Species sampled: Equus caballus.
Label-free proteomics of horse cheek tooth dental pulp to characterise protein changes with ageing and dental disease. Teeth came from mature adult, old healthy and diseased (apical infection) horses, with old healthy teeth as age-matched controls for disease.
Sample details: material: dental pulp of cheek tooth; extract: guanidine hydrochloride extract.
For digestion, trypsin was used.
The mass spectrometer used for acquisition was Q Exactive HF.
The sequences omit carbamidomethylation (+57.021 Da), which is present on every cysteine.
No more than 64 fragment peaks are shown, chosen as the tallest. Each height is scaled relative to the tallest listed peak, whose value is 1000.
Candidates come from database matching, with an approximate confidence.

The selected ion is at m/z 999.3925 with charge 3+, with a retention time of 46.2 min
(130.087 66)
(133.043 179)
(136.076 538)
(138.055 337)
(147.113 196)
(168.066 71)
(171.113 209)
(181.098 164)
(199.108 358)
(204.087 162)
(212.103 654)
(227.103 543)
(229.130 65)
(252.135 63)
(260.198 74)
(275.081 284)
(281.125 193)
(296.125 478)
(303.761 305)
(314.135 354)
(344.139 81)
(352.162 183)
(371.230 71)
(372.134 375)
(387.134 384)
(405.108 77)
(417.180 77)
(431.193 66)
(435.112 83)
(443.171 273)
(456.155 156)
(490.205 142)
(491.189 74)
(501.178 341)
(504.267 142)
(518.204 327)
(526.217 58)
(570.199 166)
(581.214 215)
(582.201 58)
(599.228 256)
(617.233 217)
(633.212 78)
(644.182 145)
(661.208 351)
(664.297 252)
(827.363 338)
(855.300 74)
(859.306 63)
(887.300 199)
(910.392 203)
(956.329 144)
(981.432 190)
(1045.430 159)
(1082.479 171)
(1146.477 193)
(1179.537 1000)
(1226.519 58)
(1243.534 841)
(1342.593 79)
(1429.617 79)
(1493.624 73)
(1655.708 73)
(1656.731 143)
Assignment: SSPNCAPECNCPESYPTAM[Oxidation]YCDELK
Match probability: 0.90
Other possibilities: none
Calculated mass: 2995.1439 Da | Cleavages seen: 10 of 24 | Observed mass: 2995.156 Da
Fragment matches: y10-64 = 1179.537 | y10 = 1243.534 | imm. Y = 136.076 | internal PES-18 = 296.125 | internal PEC = 387.134 | internal PNC = 372.134 | internal PES = 314.135 | internal PECNC = 661.208 | internal PECN = 501.178 | y6 = 827.363 | internal PNCA = 443.171 | b6-18 = 599.228 | y5 = 664.297 | b6 = 617.233 | y7-64 = 910.392 | y1 = 147.113 | y9 = 1146.477 | y8-64 = 981.432 | imm. C(cam) = 133.043 | y9-64 = 1082.479 | y8 = 1045.430 | y4 = 504.267 | internal CNC = 435.112 | y11-64 = 1342.593 | internal PTAM[Oxidation] = 417.180 | internal CDE = 405.108 | y2 = 260.198 | y12 = 1493.624 | y3-18 = 371.230 | y1-17 = 130.087 | y10-17 = 1226.519